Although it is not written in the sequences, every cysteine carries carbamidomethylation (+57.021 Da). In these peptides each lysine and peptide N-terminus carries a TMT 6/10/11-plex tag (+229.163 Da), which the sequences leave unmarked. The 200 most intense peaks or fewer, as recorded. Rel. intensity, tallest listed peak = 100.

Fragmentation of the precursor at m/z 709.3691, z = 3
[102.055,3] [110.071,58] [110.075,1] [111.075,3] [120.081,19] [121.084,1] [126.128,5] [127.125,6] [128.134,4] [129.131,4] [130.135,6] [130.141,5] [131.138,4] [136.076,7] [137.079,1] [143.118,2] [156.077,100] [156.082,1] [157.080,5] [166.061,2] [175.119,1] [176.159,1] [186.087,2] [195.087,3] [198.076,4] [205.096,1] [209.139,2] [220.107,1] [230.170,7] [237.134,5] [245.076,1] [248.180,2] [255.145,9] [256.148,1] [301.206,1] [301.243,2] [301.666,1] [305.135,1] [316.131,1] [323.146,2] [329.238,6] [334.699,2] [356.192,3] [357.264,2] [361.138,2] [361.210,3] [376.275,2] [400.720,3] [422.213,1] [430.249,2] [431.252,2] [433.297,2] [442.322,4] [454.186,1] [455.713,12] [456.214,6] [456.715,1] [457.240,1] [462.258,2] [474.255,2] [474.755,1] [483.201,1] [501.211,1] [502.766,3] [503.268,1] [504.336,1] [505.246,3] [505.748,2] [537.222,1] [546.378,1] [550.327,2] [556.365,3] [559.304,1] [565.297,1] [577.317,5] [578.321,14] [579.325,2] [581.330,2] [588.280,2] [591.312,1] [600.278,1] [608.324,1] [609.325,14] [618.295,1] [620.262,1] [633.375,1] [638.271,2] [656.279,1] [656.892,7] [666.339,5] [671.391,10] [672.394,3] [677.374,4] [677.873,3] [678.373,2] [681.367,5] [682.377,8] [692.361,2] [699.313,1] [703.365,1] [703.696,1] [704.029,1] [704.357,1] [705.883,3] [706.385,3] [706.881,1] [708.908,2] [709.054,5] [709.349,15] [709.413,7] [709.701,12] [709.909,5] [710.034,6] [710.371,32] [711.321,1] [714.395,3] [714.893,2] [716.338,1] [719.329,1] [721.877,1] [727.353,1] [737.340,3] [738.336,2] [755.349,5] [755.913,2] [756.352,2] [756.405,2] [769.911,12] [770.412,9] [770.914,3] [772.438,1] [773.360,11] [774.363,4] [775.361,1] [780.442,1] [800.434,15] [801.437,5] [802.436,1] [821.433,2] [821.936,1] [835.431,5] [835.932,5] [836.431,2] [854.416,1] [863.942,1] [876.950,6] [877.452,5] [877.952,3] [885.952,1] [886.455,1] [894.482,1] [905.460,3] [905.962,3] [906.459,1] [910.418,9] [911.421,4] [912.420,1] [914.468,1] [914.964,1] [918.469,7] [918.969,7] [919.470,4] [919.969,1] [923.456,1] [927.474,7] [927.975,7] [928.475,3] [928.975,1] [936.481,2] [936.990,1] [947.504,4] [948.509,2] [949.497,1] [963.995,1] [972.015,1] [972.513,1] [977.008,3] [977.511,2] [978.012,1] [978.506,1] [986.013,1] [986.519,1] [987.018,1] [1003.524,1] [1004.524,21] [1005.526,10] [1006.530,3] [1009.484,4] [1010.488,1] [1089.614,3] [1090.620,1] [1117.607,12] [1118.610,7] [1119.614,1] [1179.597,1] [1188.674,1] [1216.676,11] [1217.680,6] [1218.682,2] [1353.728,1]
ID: VLNDEFGIVHGQMTTVH (0.99)
Calculated mass: 2125.0829 Da; Share of listed intensity explained: 67%; Backbone bonds with an ion: 16 of 16; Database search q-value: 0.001; Protein: Glyceraldehyde-3-phosphate dehydrogenase (gap, A0A6P1ZHM0); Taxon: Oceanidesulfovibrio marinus; Peptide ends: one end was not made by the enzyme
Explained peaks:
* 102.06 = imm E
* 110.07 = imm H
* 111.08 = imm H M+1
* 120.08 = imm F
* 121.08 = imm F M+1
* 126.13 = tag reporter
* 127.13 = tag reporter
* 128.13 = tag reporter
* 129.13 = tag reporter
* 130.14 = tag reporter
* 130.14 = tag reporter
* 131.14 = tag reporter
* 156.08 = y(1)
* 157.08 = y(1) M+1
* 186.09 = int(GQ)
* 195.09 = int(HG)
* 205.10 = int(FG)
* 230.17 = whole tag
* 237.13 = y(2)-H2O
* 245.08 = int(DE)
* 255.15 = y(2)
* 256.15 = y(2) M+1
* 301.24 = a(1)
* 323.15 = int(HGQ)
* 329.24 = b(1)
* 356.19 = y(3)
* 422.21 = int(VHGQ)
* 442.32 = b(2)
* 454.19 = int(HGQM)
* 455.71 = y(8)^2
* 456.21 = y(8)^2 M+1
* 456.72 = y(8)^2 M+2
* 457.24 = y(4)
* 505.25 = y(9)^2
* 505.75 = y(9)^2 M+1
* 556.37 = b(3)
* 588.28 = y(5)
* 671.39 = b(4)
* 672.39 = b(4) M+1
* 677.37 = b(10)^2
* 677.87 = b(10)^2 M+1
* 678.37 = b(10)^2 M+2
* 699.31 = y(6)-NH3
* 703.37 = p-H2O^3
* 703.70 = p-H2O^3 M+1
* 704.03 = p-H2O^3 M+2
* 705.88 = b(11)^2
* 706.39 = b(11)^2 M+1
* 706.88 = b(11)^2 M+2
* 716.34 = y(6)
* 755.35 = y(7)-H2O
* 756.35 = y(7)-H2O M+1
* 769.91 = b(12)^2
* 770.41 = b(12)^2 M+1
* 770.91 = b(12)^2 M+2
* 772.44 = a(5)
* 773.36 = y(7)
* 774.36 = y(7) M+1
* 775.36 = y(7) M+2
* 800.43 = b(5)
* 801.44 = b(5) M+1
* 802.44 = b(5) M+2
* 835.43 = b(13)^2
* 835.93 = b(13)^2 M+1
* 836.43 = b(13)^2 M+2
* 876.95 = b(14)-H2O^2
* 877.45 = b(14)-H2O^2 M+1
* 877.95 = b(14)-H2O^2 M+2
* 885.95 = b(14)^2
* 886.46 = b(14)^2 M+1
* 910.42 = y(8)
* 911.42 = y(8) M+1
* 912.42 = y(8) M+2
* 927.47 = b(15)-H2O^2
* 927.98 = b(15)-H2O^2 M+1
* 928.48 = b(15)-H2O^2 M+2
* 928.98 = b(15)-H2O^2 M+3
* 936.48 = b(15)^2
* 936.99 = b(15)^2 M+1
* 947.50 = b(6)
* 948.51 = b(6) M+1
* 977.01 = b(16)-H2O^2
* 977.51 = b(16)-H2O^2 M+1
* 978.01 = b(16)-H2O^2 M+2
* 978.51 = b(16)-H2O^2 M+3
* 986.01 = b(16)^2
* 986.52 = b(16)^2 M+1
* 987.02 = b(16)^2 M+2
* 1004.52 = b(7)
* 1005.53 = b(7) M+1
* 1006.53 = b(7) M+2
* 1009.48 = y(9)
* 1010.49 = y(9) M+1
* 1089.61 = a(8)
* 1090.62 = a(8) M+1
* 1117.61 = b(8)
* 1118.61 = b(8) M+1
* 1119.61 = b(8) M+2
* 1179.60 = y(11)
* 1188.67 = a(9)
* 1216.68 = b(9)
* 1217.68 = b(9) M+1
* 1218.68 = b(9) M+2
* 1353.73 = b(10)

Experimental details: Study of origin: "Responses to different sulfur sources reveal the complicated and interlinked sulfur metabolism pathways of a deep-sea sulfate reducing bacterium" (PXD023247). The sample was sourced from Oceanidesulfovibrio marinus. The sample: run type: fraction series; strain: CS1; material: cells. Enzymatic digestion was performed using trypsin. Acquired on Q Exactive Plus with HCD.